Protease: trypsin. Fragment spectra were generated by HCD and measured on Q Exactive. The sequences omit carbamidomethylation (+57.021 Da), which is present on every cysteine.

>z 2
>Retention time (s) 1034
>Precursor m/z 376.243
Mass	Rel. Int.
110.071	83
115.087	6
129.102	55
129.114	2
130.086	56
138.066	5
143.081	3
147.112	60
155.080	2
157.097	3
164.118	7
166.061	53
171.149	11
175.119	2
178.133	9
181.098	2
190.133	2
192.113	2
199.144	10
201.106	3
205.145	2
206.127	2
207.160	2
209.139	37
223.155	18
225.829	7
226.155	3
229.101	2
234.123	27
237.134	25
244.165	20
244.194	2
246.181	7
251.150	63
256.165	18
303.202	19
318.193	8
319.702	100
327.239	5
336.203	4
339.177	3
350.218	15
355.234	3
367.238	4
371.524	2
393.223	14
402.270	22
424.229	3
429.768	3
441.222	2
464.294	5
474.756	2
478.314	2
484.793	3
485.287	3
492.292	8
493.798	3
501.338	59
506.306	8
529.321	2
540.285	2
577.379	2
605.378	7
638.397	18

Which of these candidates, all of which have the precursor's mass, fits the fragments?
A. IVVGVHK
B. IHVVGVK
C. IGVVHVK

Option B, IHVVGVK. Matched b and y ions by option: 4 for A, 11 for B and 6 for C.

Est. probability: 0.99
Matched peaks: 147.112 (y1) | 246.181 (y2) | 303.202 (y3) | 402.270 (y4) | 501.338 (y5) | 638.397 (y6) | 319.702 (y6^2) | 251.150 (b2) | 350.218 (b3) | 506.306 (b5) | 605.378 (b6) | 129.102 (y1-H2O) | 130.086 (y1-NH3) | 223.155 (a2) | 478.314 (a5) | 577.379 (a6) | 367.238 (prec-H2O^2) | 157.097 (int(VG)) | 171.149 (int(VV-CO)) | 199.144 (int(VV)) | 209.139 (int(HV-CO)) | 237.134 (int(HV)) | 256.165 (int(VVG)) | 336.203 (int(HVV)) | 355.234 (int(VVGV)) | 393.223 (int(HVVG)) | 110.071 (immonium H)